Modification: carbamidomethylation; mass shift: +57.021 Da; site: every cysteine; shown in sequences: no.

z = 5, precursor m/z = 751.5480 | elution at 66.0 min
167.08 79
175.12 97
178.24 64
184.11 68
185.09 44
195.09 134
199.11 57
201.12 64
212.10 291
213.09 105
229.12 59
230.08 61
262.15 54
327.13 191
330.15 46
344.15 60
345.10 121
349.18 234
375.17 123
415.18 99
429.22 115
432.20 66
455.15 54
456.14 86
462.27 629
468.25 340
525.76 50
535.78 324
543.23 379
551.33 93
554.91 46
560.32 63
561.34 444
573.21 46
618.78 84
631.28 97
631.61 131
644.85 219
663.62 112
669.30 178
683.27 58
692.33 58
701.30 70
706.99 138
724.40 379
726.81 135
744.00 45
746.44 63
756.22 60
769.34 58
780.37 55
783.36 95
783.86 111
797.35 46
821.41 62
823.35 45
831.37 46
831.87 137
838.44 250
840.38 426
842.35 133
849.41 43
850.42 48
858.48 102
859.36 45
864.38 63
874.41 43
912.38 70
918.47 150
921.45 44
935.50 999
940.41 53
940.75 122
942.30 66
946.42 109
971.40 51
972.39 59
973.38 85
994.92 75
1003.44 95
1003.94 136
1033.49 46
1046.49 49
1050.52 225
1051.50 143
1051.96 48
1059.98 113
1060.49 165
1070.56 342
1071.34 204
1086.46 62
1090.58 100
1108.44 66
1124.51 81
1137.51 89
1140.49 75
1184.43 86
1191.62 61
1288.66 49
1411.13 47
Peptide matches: {"HGGYQPSDEHKTDLNPDNLQGGDDLDPNYVLSSR": 0.99}
Molecular formula: C158H237N47O60; Precursor mass error: +2.6 ppm; Intensity explained: 68%; Bonds covered: 24 of 33; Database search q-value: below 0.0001; Taxon: Mus musculus
Peak assignments:
935.50 → y(8)
462.27 → y(4)
561.34 → y(5)
840.38 → b(15)²⁺
724.40 → y(6)
543.23 → b(5)
468.25 → y(8)²⁺
212.10 → NP internal
838.44 → y(7)
349.18 → y(3)
1050.52 → y(9)
327.13 → NPD internal
669.30 → b(12)²⁺
1060.49 → b(19)²⁺ iso1
918.47 → y(8)-NH3
706.99 → b(19)³⁺
831.87 → b(15)-NH3²⁺
1003.94 → b(18)²⁺ iso1
726.81 → b(13)²⁺
195.09 → b(2)
842.35 → b(8)
631.61 → b(17)³⁺ iso1
375.17 → PNY internal
940.75 → b(26)³⁺ iso1
345.10 → GGDD internal
1059.98 → b(19)²⁺
783.86 → b(14)²⁺ iso1
946.42 → b(17)²⁺
213.09 → PD internal
415.18 → b(4)
175.12 → y(1)
631.28 → b(17)³⁺
1003.44 → b(18)²⁺
783.36 → b(14)²⁺
618.78 → b(11)²⁺
167.08 → PS-H2O internal
994.92 → b(18)-NH3²⁺
184.11 → NP-CO internal
1108.44 → b(10)
201.12 → LS internal
864.38 → b(24)³⁺
821.41 → y(7)-NH3
230.08 → DN internal
972.39 → b(9) iso1
229.12 → DL internal
262.15 → y(2)
940.41 → b(26)³⁺
971.40 → b(9)
525.76 → y(9)²⁺
831.37 → b(15)-H2O²⁺
1033.49 → y(9)-NH3
185.09 → PS internal

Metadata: The material is from Mus musculus. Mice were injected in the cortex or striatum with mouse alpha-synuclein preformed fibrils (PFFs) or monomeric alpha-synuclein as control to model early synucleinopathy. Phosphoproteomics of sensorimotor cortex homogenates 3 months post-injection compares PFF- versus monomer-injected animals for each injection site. Conditions of this sample: strain: C57; material: sensorimotor cortex homogenate; treatment: monomeric alpha-synuclein (control); time: 3 months post-injection; extract: phosphopeptide enrichment (PolyMAC). The proteins were cleaved with trypsin. Mass spectrometer: Orbitrap Fusion Lumos. Fragmentation method: HCD.